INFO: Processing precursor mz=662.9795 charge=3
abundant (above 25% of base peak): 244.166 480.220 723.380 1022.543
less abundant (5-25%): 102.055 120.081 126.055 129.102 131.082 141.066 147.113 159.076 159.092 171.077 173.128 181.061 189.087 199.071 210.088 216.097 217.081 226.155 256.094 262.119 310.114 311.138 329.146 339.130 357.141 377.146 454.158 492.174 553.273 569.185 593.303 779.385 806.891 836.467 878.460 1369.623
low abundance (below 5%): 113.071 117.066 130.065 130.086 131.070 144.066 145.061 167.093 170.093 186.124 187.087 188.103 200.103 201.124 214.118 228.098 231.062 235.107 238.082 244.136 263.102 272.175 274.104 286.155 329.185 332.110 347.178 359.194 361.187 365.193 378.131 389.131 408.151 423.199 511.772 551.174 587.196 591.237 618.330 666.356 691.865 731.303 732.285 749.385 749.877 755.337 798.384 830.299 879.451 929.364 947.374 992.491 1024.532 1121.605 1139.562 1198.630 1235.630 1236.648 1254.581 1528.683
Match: ESGTDDFNVWIGLH(cam)DPK (90%)
Formula: C88H127N23O30
Monoisotopic mass: 1985.9119 Da
Precursor error: +2.4 ppm
Intensity explained: 67%
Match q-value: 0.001
Protein match: Lithostathine-1-alpha (REG1A, P05451)
Observed mass: 1985.917 Da
Residues whose order the peaks leave open: E1-S2
Annotated peaks: 102.06 = a1, 117.07 = internal SG-CO, 120.08 = immonium F, 129.10 = y1-H2O, 130.09 = y1-NH3, 131.08 = internal GT-CO, 141.07 = internal GT-H2O, 145.06 = internal SG, 147.11 = y1, 159.08 = internal GT, 159.09 = immonium W, 186.12 = internal NV-CO, 189.09 = a2, 199.07 = b2-H2O, 214.12 = internal NV, 217.08 = b2, 226.16 = y2-H2O, 231.06 = internal DD, 235.11 = internal DF-CO, 244.17 = y2, 256.09 = b3-H2O, 262.12 = internal FN, 263.10 = internal DF, 274.10 = b3, 286.16 = internal VW, 310.11 = internal H(cam)D, 332.11 = internal TDD, 357.14 = b4-H2O, 359.19 = y3, 361.19 = internal FNV, 365.19 = internal GLH(cam), 377.15 = internal DFN, 378.13 = internal DDF, 389.13 = internal GTDD, 423.20 = internal LH(cam)D, 480.22 = internal GLH(cam)D, 492.17 = internal DDFN, 511.77 = y8(2+), 553.27 = y4, 587.20 = b6-H2O, 618.33 = y10(2+), 666.36 = y5, 691.87 = y11(2+), 723.38 = y6, 749.39 = y12(2+), 798.38 = y13-NH3(2+), 806.89 = y13(2+), 836.47 = y7, 947.37 = b9-H2O, 1022.54 = y8, 1121.61 = y9

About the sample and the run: The study covers Homo sapiens and Mus musculus. Experimental condition: material: pancreatic islets. The peptides result from digestion with trypsin. Measured on Q Exactive (HCD).